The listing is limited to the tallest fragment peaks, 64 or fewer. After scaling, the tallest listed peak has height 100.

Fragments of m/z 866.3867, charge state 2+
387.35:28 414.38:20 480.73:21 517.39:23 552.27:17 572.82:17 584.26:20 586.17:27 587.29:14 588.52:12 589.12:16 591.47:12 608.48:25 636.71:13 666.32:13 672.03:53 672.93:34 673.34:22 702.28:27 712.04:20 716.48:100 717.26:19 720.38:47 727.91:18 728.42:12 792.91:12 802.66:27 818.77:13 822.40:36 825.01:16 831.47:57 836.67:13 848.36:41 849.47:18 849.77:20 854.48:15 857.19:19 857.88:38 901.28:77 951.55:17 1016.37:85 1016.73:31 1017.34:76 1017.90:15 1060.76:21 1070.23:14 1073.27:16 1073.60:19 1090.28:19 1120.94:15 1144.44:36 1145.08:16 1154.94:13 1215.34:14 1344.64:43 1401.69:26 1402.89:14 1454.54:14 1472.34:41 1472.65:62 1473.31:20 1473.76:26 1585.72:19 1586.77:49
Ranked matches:
1) RGAEEEGGDDGAAEGAIK (99%)
Modifications: none | Formula: C68H110N22O31 | Theoretical neutral mass: 1730.7707 Da | Intensity explained: 39% | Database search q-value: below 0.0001 | Precursor neutral mass: 1730.759 Da | Order not shown by the fragments: R1-E4, G7-D9
Peak labels: [(517.39, "y5"), (716.48, "y8"), (831.47, "y9"), (1060.76, "y12"), (414.38, "b4"), (901.28, "b9"), (1016.37, "b10"), (1073.60, "b11"), (1144.44, "b12"), (572.82, "b12(2+)"), (608.48, "b13(2+)"), (1344.64, "b14"), (1401.69, "b15"), (1472.65, "b16"), (1585.72, "b17"), (1454.54, "b16-H2O"), (857.88, "parent-H2O(2+)")]

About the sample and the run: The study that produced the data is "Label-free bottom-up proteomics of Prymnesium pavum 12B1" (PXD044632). This sample is of Prymnesium parvum origin. Bottom-up label-free proteomics of the haptophyte alga Prymnesium parvum strain 12B1, aimed at finding tryptic peptides that confirm expression of the putative giant PKZILLA polyketide synthase proteins. One cell pellet was digested and injected three times as technical replicates. Sample details: strain: 12B1; material: lyophilized cell pellet; extract: tryptic peptides (urea/SDS lysate). Digestion: trypsin. How were the spectra acquired? On Orbitrap Fusion, using CID. Fragment tolerance: 0.5 m/z.